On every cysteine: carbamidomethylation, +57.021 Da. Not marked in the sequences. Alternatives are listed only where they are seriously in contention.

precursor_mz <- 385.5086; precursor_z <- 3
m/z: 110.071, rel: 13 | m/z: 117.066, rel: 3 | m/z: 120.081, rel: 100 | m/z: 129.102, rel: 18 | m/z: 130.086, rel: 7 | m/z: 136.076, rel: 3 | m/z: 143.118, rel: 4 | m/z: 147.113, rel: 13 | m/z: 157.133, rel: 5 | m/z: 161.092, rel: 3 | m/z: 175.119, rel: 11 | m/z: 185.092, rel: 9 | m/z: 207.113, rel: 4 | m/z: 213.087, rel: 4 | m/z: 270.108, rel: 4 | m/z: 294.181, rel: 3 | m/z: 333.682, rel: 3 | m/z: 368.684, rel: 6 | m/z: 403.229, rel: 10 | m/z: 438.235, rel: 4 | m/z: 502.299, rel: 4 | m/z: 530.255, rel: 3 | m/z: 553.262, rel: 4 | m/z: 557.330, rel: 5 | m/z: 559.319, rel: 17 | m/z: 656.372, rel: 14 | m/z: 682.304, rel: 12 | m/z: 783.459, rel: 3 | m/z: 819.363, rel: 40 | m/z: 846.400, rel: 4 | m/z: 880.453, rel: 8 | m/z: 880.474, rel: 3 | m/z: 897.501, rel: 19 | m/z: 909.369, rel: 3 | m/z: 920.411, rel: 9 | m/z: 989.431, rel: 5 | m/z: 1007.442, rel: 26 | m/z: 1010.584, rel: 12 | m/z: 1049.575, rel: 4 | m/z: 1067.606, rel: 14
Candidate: FSTHEDGSFK (secure, 99%)
Mods: none
Formula: C51H71N13O18
Theoretical neutral mass: 1153.5040 Da
Neutral mass: 1153.504 Da
Peak assignments: 120.08 (imm(F)), 819.36 (y7), 1007.44 (y9), 129.10 (y1-H2O), 110.07 (imm(H)), 147.11 (y1), 682.30 (y6), 920.41 (y8), 130.09 (y1-NH3), 989.43 (y9-H2O), 438.24 (y4), 553.26 (y5), 207.11 (a2), 294.18 (y2)

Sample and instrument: The material is from Nicotiana benthamiana. Recorded for this sample: material: leaf nuclear fractions and isolated Cajal bodies; extract: fluorescence-activated sorted nuclei and particles, crosslink reversed; method: label-free, Orbitrap Exploris 480, top20 HCD; pooled peak list. Digestion: trypsin. Charge deconvolution was applied to those fragments whose charge was readable.